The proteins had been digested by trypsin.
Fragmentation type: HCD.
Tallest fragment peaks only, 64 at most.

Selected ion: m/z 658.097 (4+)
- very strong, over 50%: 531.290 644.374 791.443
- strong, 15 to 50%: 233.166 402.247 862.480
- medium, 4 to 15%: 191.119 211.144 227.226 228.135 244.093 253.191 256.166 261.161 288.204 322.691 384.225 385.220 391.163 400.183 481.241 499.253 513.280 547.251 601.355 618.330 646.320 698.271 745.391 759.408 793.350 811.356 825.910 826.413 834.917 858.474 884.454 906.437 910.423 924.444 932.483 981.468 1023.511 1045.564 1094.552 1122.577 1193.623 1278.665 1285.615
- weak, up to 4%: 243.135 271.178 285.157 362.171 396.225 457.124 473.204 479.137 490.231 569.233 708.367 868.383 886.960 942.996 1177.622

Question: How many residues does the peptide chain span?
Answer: 23 residues.

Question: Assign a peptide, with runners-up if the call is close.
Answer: VGVQDFVLLENHTSEVAFIENLR
Reliability: confident, 99%
Could also be: n/a

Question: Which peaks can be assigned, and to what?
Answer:
ion	m/z
y2	288.204
y3	402.247
y4	531.290
y5	644.374
y5^2	322.691
y6	791.443
y6^2	396.225
y7	862.480
y10	1177.622
y11	1278.665
y12^2	708.367
y16^2	942.996
b3	256.166
b4	384.225
b5	499.253
b6	646.320
b7	745.391
b8	858.474
b15^2	834.917
b16^2	884.454
y2-NH3	271.178
y3-NH3	385.220
y4-H2O	513.280
b5-H2O	481.241
b15-H2O^2	825.910
a6	618.330
VQ internal	228.135
FI-CO internal	233.166
LE internal	243.135
QD internal	244.093
FI internal	261.161
GVQ internal	285.157
DFV internal	362.171
QDF internal	391.163
GVQD internal	400.183
VQDF internal	490.231
b15-H2O^2+i	826.413

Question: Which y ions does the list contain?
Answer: y2, y3, y4, y5, y6, y7, y10, y11, y12 and y16.

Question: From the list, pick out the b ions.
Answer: b3, b4, b5, b6, b7, b8, b15 and b16.

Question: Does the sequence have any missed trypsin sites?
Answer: Zero.

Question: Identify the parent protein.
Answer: Unconventional myosin-Ic (myo1cb, A0A286Y9H2), residues 53 to 75.